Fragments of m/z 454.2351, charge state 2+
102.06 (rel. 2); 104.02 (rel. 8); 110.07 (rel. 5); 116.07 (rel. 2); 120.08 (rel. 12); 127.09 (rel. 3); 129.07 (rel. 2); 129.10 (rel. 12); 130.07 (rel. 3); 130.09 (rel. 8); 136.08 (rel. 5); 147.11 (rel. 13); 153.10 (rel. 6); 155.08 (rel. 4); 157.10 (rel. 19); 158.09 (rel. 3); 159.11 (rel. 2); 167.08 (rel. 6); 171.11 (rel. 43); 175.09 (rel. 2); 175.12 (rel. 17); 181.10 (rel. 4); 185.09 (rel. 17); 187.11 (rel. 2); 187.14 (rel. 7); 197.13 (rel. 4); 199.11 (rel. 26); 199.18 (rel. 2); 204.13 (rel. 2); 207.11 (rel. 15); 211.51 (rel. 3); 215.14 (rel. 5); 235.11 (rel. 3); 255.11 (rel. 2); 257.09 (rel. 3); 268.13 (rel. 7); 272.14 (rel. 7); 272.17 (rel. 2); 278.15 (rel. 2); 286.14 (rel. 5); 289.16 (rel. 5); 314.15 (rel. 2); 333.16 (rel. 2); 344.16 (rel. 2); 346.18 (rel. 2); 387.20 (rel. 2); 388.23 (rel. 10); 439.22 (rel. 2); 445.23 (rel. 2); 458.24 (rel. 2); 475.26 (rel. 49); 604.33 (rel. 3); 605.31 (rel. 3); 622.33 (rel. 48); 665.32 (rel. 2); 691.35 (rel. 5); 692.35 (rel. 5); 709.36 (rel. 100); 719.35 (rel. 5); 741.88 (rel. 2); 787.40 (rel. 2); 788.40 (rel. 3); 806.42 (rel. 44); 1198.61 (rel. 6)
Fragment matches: 175.12 y1 | 289.16 y2 | 388.23 y3 | 475.26 y4 | 622.33 y5 | 709.36 y6 | 806.42 y7 | 199.11 b2 | 286.14 b3 | 158.09 y1-NH3 | 272.14 y2-NH3 | 458.24 y4-NH3 | 605.31 y5-NH3 | 691.35 y6-H2O | 346.18 y6-H2O++ | 788.40 y7-H2O | 181.10 b2-H2O | 268.13 b3-H2O | 171.11 a2 | 445.23 precursor-H2O++ | 157.10 internal-PS-CO | 159.11 internal-SV-CO | 167.08 internal-PS-H2O | 185.09 internal-PS | 187.11 internal-SV | 207.11 internal-SF-CO | 235.11 internal-SF | 120.08 imm(F)
Leading candidate: TPSFSVNR
Match confidence: 0.99
Intensity explained: 76% | Backbone bonds with an ion: 7 of 7 | Protein: NADH dehydrogenase (ahpF, P42974) | Residues: 61-68 | Measured neutral mass: 906.456 Da | Stretches of unproven order: none

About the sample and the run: Sample source (organism): Bacillus subtilis subsp. subtilis str. 168. Recorded for this sample: strain: 168. Digestion: trypsin. Instrument = Q Exactive.